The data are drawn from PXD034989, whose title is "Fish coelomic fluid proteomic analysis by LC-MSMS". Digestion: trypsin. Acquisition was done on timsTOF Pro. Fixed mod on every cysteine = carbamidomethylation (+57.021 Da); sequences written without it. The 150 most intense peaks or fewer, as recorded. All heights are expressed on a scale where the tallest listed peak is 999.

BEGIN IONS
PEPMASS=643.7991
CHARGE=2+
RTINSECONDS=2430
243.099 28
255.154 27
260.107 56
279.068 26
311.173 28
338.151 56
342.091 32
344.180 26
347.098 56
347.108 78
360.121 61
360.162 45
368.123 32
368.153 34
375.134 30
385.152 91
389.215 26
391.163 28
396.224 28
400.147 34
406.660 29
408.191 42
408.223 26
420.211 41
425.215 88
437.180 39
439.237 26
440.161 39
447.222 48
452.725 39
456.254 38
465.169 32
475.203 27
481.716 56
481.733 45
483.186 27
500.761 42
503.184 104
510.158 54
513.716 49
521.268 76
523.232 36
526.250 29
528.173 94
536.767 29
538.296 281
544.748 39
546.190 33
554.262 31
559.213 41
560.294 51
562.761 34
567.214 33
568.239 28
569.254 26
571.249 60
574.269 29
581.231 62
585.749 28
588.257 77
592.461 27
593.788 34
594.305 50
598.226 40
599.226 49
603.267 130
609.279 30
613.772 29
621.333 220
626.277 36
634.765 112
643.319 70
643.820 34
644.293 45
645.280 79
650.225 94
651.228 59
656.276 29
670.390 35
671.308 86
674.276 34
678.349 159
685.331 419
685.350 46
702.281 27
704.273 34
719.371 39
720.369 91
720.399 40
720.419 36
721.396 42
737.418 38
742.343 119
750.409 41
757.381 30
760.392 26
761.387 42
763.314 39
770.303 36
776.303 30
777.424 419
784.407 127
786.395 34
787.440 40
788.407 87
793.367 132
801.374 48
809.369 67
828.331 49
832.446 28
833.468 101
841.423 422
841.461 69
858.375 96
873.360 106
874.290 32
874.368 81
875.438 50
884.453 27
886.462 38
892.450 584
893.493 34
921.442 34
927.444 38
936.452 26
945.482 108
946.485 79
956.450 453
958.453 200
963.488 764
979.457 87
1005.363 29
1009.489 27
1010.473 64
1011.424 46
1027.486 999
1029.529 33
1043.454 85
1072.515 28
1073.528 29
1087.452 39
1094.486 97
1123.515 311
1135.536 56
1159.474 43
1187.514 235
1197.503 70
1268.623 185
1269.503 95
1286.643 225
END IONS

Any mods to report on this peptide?
Yes, the peptide is modified: oxidation on M7.

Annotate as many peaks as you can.
b2 260.107; y3-NH3 408.191; y3 425.215; b5 503.184; y4-NH3 521.268; y4 538.296; y10-NH3^2 585.749; y5-CH4SO 621.333; y5 685.331; y6-CH4SO 720.399; y7-CH4SO 777.424; y6 784.407; y7 841.423; y8-CH4SO 892.450; y8 956.450; y9-CH4SO 963.488; y9-H2O 1009.489; y9-NH3 1010.473; y9 1027.486; y10-CH4SO 1123.515; y10 1187.514

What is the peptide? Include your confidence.
VCADGVM(+15.99)LSYR - 99%

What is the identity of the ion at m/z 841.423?
You are looking at y7 at m/z 841.423, which corresponds to the last 7 residues (GVMLSYR), charge 1+.

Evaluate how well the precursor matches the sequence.
Against the calculated m/z of 643.7970, the error is +3.2 ppm.

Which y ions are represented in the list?
y3, y4, y5, y6, y7, y8, y9 and y10.